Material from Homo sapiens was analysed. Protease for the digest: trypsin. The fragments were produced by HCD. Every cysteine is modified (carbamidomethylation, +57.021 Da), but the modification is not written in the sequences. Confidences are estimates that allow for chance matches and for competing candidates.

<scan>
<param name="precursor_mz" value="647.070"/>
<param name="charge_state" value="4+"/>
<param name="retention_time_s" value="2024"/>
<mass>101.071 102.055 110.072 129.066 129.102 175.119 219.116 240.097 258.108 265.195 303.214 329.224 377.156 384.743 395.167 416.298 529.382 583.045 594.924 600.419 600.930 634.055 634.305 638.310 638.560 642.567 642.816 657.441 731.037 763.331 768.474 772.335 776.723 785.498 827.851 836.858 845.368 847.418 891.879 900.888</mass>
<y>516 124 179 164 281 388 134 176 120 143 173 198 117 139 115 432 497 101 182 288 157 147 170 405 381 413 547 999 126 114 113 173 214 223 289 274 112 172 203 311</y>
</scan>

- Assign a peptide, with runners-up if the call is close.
  EQHCKEDSERLMEQQGALLKR
Confidence: 0.99
Alternative assignments: -

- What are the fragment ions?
  * 657.44 = y6
* 642.82 = p-NH3++++
* 101.07 = imm. Q
* 529.38 = y4
* 416.30 = y3
* 642.57 = p-H2O++++
* 175.12 = y1
* 900.89 = b14++
* 827.85 = b13-H2O++
* 600.42 = y5
* 836.86 = b13++
* 785.50 = y7
* 776.72 = y19+++
* 891.88 = b14-H2O++
* 329.22 = y6++
* 110.07 = imm. H
* 240.10 = b2-H2O
* 303.21 = y2
* 772.34 = b12++
* 129.07 = int(GA)
* 600.93 = b14+++
* 265.20 = y4++
* 384.74 = y7-NH3++
* 731.04 = y18+++
* 102.06 = a1
* 258.11 = b2
* 377.16 = b3-H2O
* 395.17 = b3
* 763.33 = b12-H2O++
* 768.47 = y7-NH3

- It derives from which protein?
  Outer dense fiber protein 2 (ODF2, Q5BJF6), residues 276 to 296.

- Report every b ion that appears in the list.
  b2, b3, b12, b13 and b14.

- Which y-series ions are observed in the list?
  y1, y2, y3, y4, y5, y6, y7, y18 and y19.